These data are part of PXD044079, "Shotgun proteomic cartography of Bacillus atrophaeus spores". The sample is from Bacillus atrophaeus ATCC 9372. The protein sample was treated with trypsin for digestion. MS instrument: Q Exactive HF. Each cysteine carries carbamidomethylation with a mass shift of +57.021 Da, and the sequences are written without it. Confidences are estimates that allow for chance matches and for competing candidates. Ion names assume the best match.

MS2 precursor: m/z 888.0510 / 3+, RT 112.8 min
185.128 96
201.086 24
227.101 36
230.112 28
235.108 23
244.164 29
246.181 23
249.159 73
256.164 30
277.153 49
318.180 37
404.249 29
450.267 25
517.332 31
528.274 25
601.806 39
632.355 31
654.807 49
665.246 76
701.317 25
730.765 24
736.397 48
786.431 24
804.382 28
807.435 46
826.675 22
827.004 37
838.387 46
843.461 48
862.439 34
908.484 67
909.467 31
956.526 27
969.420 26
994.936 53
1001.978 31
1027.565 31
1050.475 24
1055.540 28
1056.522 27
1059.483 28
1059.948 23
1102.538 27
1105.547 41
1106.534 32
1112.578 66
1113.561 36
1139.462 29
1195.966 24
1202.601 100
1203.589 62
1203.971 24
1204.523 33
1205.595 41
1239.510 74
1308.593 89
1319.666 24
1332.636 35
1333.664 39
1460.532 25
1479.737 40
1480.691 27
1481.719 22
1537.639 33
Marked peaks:
- y2, 246.181
- y4, 404.249
- y5, 517.332
- y6, 632.355
- y8, 862.439
- y10, 1105.547
- y11, 1202.601
- y11²⁺, 601.806
- y17²⁺, 994.936
- y19²⁺, 1139.462
- y20²⁺, 1203.971
- y21²⁺, 1239.510
- y21³⁺, 826.675
- b2, 185.128
- b3, 256.164
- b12, 1460.532
- y21³⁺ M+1, 827.004
Peptide candidates:
* ALAECEPVYEEMPGWTEDITGVK and a calcium ion in place of two protons (+37.947 Da), position not fixed by the fragments 90%
Protein match: Adenylosuccinate synthetase (purA, A0ABM5M3I2); Location: 362-384; Species: Bacillus atrophaeus; Observed mass: 2661.131 Da